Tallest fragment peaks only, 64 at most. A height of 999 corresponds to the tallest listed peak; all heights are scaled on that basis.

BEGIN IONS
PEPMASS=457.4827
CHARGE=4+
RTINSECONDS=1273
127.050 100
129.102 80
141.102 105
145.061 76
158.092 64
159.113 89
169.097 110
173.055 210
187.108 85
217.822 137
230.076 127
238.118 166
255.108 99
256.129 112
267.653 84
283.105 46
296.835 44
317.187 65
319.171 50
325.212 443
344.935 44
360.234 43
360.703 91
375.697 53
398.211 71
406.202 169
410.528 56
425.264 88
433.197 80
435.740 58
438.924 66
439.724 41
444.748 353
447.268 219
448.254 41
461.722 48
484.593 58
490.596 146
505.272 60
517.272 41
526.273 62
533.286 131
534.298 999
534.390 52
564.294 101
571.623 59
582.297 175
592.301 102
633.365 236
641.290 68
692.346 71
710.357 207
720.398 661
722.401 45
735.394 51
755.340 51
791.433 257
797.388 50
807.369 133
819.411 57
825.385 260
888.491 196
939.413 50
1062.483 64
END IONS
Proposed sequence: GGDGAPRGSPSPASVSSGRK, confident, 99%
Elemental formula: C73H123N27O28
Theoretical neutral mass: 1825.9031 Da
Mass error: -0.8 ppm
Matched intensity: 65%
Cleavages seen: 11 of 19
From protein: Serine/threonine-protein kinase A-Raf (Araf, P04627)
Location: 247-266
Neutral mass: 1825.902 Da
Order not fixed by the main ion series: G4-A5, P6-S9, P10-S11, G18-K20
Fragment assignments: {"127.050": "int(GS-H2O)", "129.102": "y1-H2O", "141.102": "int(AP-CO)", "145.061": "int(GS)", "159.113": "int(SV-CO)", "169.097": "int(AP)", "173.055": "int(GD)", "187.108": "int(SV)", "230.076": "b3", "238.118": "int(SPA-H2O)", "256.129": "int(SPA)", "267.653": "y5^2+", "296.835": "y9^3+", "317.187": "y6^2+", "360.234": "y3", "360.703": "y7^2+", "398.211": "int(PRGS)", "435.740": "y9-H2O^2+", "444.748": "y9^2+", "447.268": "y4", "490.596": "y15^3+", "517.272": "y5-NH3", "533.286": "y17^3+", "534.298": "y5", "571.623": "y18^3+", "582.297": "int(PRGSPS)", "633.365": "y6", "720.398": "y7", "735.394": "y15^2+", "755.340": "b9", "791.433": "y8", "888.491": "y9", "939.413": "b11"}

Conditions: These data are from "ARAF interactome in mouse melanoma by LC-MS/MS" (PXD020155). The specimen is from Mus musculus. Sample details: strain: NRAS-mutated mouse melanoma cells; material: cultured melanoma cells; medium: HAM F-12 with 10% fetal bovine serum; extract: anti-ARAF immunoprecipitation, on-bead tryptic digest. Proteins were cut into peptides with trypsin. The instrument was Q Exactive HF-X, and the fragmentation method was HCD.